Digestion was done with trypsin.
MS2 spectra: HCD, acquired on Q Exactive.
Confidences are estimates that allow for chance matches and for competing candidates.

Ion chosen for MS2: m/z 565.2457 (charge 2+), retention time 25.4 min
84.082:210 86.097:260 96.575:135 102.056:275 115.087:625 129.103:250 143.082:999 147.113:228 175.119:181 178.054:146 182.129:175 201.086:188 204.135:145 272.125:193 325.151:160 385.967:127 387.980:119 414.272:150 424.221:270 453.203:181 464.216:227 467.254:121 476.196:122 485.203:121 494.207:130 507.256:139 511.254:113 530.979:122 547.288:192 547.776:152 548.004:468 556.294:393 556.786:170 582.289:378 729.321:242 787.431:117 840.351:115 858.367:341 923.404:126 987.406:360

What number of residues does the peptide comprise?
11 amino acid residues.

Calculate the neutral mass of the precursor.
(m/z − 1.00728) × 2 = 1128.477 Da.

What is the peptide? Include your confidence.
* AAEEM(ox)SAGGYK: 0.98

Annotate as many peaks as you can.
b2 at 143.082; a2 at 115.087; y6 at 582.289; y9 at 987.406; y8 at 858.367; immonium E at 102.056; y4 at 424.221; y1-H2O at 129.103; y7 at 729.321; y1 at 147.113; immonium K-NH3 at 84.082; b3 at 272.125; internal-AE at 201.086; y9 2+ at 494.207; y9-H2O 2+ at 485.203; y8-H2O at 840.351

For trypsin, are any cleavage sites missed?
No, none.

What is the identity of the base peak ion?
For m/z 143.082, the assignment is b2: the first 2 residues (AA), charge 1+.

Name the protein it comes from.
Cysteine-rich protein 1 (mlp-1, Q9GP96), residues 20 to 30.